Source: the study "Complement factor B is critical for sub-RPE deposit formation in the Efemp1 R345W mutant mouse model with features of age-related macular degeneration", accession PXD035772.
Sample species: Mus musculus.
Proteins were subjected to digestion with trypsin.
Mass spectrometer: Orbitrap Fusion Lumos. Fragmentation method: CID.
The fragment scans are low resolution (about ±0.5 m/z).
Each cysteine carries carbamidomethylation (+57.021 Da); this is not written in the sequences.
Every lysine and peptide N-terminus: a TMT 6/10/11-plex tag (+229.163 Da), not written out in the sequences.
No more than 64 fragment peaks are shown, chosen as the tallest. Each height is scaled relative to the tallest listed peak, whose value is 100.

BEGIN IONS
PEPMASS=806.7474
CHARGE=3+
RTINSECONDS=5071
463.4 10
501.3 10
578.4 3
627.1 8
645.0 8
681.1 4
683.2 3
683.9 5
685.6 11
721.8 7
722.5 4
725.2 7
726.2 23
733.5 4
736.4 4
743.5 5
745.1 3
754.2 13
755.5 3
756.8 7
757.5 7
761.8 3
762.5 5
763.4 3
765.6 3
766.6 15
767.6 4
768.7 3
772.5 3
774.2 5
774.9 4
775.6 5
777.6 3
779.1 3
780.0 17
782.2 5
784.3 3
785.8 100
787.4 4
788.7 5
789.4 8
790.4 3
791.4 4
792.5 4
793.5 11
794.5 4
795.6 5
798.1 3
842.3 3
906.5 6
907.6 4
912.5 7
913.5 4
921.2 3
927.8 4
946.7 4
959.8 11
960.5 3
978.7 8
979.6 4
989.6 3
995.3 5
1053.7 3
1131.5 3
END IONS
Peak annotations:
463.4,y2 +SK
578.4,y3 +D
736.4,y5 +GT
793.5,y6 +G
906.5,y7 +L
1053.7,y8 +M(+15.99)
754.2,y13++
959.8,y17++
501.3,b2 +RD
912.5,b6
627.1,b10++
978.7,b17++
794.5,y6 isotope
907.6,y7 isotope
913.5,b6 isotope
Candidate sequences: {"RDPEGQPGGELM(+15.99)LGGTDSK": "good", "RDPEGQP(+15.99)GGELMLGGTDSK": "speculative"}
Molecular formula: C95[13C]8H170N26[15N]2O36S
Matched intensity: 23%
Bond coverage: 9 of 18
Specificity: one end was not made by the enzyme